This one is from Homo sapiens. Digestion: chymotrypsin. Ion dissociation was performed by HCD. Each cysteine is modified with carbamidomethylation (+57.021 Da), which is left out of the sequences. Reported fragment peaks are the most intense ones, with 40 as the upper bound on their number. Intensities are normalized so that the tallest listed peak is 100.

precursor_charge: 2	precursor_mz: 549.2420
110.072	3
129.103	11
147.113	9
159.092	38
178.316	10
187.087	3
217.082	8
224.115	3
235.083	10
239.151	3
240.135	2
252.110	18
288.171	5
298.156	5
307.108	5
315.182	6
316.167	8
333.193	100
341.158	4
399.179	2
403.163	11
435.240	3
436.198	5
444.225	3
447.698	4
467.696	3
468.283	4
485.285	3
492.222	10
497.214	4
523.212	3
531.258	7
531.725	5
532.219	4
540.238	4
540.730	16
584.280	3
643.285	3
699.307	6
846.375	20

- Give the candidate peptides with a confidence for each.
  NHFDKDHGGA (prob. 0.99)

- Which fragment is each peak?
  immonium H 110.072, a2 224.115, b2-NH3 235.083, b2 252.110, y4 341.158, b3 399.179, b7 2+ 447.698, b8-NH3 2+ 467.696, y9 2+ 492.222, prec-H2O 2+ 540.238, prec-NH3 2+ 540.730, y6 584.280, y7 699.307, y8 846.375

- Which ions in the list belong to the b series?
  b2, b3 and b7.